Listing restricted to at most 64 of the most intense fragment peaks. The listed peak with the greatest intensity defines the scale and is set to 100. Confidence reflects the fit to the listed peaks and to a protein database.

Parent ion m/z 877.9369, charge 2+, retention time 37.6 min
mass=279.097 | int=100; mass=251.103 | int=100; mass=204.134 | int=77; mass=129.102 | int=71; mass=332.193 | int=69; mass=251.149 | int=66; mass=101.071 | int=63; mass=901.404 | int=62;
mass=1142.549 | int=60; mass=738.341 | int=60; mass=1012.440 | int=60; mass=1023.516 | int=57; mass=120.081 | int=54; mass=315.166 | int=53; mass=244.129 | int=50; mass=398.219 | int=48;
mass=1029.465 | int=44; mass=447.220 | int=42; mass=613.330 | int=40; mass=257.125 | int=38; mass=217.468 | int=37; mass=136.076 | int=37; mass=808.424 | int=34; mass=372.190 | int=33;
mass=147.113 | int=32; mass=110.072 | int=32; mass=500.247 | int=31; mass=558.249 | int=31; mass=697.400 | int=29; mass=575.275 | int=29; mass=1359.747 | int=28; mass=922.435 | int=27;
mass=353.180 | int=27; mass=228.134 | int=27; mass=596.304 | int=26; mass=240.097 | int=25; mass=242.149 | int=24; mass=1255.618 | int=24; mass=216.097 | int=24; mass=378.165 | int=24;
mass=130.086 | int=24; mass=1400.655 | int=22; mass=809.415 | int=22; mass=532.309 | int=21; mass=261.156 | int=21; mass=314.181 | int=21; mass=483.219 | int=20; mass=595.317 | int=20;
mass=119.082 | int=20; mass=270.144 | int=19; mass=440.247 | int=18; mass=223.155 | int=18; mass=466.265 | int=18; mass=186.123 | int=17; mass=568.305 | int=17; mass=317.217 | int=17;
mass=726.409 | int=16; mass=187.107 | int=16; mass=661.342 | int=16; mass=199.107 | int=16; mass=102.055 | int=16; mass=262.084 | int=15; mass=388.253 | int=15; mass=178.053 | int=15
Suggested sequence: SGVQQLIQYYQDQK[+57.0215]
Estimated confidence: medium
Neutral mass: 1753.859 Da
Peaks accounted for:
mz,ion
204.134,y(1)
332.193,y(2)
447.220,y(3)
575.275,y(4)
738.341,y(5)
901.404,y(6)
1029.465,y(7)
1142.549,y(8)
244.129,b(3)
372.190,b(4)
500.247,b(5)
613.330,b(6)
726.409,b(7)
186.123,y(1)-H2O
187.107,y(1)-NH3
314.181,y(2)-H2O
315.166,y(2)-NH3
558.249,y(4)-NH3
1012.440,y(7)-NH3
483.219,b(5)-NH3
595.317,b(6)-H2O
596.304,b(6)-NH3
228.134,VQ internal
242.149,QL internal
257.125,QQ internal
101.071,Q immonium
136.076,Y immonium

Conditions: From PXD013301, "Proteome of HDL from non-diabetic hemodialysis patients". Organism of origin: Homo sapiens. The study characterises the protein composition of HDL particles isolated from plasma of non-diabetic hemodialysis patients and compares it with HDL from healthy potential kidney donors. Label-free quantification identifies HDL proteins that are more or less abundant in hemodialysis patients. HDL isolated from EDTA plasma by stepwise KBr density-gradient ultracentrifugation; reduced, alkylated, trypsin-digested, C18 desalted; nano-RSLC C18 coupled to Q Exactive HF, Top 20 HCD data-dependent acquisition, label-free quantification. Conditions of this sample: material: HDL from plasma; clinical group: hemodialysis, non-diabetic. The peptides come from proteins digested with trypsin.